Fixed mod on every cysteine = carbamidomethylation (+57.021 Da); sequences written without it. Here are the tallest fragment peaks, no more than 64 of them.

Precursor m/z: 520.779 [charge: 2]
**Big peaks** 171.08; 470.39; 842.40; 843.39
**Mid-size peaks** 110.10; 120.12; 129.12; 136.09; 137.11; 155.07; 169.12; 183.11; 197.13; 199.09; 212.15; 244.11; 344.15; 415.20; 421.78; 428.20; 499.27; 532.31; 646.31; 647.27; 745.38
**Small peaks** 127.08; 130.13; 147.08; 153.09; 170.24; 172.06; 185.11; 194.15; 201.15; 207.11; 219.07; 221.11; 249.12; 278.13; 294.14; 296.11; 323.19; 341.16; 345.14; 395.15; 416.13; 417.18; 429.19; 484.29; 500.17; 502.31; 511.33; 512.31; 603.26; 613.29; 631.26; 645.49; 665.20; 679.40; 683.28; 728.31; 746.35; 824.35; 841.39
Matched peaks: y1 +K[+8.0142] 155.07, y2 +G 212.15, y3 +E 341.16, y4 +S 428.20, y5 +A 499.27, y6 +F 646.31, y7 +V 745.38, y8 +P 842.40, y8²⁺ 421.78, y9²⁺ +P 470.39, b2 +TP 199.09, b3 +P 296.11, b4 +V 395.15, b6 +FA 613.29, y1-H2O 137.11, y2-H2O 194.15, y3-H2O 323.19, y7-NH3 728.31, y8-H2O 824.35, b3-H2O 278.13, a2 171.08, imm(F) 120.12, y4 M+1 429.19, y5 M+1 500.17, y6 M+1 647.27, y7 M+1 746.35, y8 M+1 843.39
Suggested sequence: TPPVFASEGK[+8.0142]
Assignment confidence: 99%
PTMs: a heavy SILAC label on K10
Elemental formula: C41[13C]6H73N9[15N]2O15
Backbone bonds with an ion: 9 of 9
Protein: Pseudouridylate synthase 7 homolog (PUS7, Q96PZ0)
Organism: Homo sapiens
Observed mass: 1039.543 Da

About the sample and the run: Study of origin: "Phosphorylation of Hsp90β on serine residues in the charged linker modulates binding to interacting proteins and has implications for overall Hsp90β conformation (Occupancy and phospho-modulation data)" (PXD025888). The biological source of the sample is Homo sapiens. Note that the instrument was Orbitrap Fusion. The fragment scans are low resolution (about ±0.5 m/z).